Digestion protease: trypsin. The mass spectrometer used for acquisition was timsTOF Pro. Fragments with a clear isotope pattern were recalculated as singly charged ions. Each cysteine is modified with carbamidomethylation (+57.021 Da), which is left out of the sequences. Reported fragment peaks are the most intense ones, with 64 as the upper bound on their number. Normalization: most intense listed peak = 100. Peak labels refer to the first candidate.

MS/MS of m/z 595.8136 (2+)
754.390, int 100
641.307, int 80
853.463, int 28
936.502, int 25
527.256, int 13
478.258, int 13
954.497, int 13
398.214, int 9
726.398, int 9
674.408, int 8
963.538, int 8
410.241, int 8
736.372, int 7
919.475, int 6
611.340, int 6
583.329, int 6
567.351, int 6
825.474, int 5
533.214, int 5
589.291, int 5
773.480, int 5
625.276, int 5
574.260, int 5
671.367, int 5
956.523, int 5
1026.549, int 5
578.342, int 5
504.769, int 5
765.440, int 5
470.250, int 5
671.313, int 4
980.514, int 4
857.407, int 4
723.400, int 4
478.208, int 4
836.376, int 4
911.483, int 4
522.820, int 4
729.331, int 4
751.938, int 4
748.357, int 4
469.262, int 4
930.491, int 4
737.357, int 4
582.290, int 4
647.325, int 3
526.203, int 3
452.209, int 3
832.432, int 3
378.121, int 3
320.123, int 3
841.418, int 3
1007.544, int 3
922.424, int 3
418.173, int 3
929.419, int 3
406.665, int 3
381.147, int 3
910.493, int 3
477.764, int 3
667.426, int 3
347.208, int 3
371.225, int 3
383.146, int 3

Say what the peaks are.
m/z 398.214: b3 +HFL
m/z 527.256: b4 +E
m/z 641.307: b5 +N
m/z 754.390: b6 +L
m/z 853.463: b7 +V
m/z 954.497: b8 +T
m/z 477.764: b8^2+
m/z 736.372: b6-18
m/z 737.357: b6-17
m/z 936.502: b8-18
m/z 1007.544: b9-18
m/z 504.769: b9-17^2+
m/z 726.398: a6

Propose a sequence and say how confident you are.
HFLENLVTAF
Confidence: 0.98

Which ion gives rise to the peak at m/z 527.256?
The signal at m/z 527.256 is annotated b4: the first 4 residues (HFLE), charge 1+.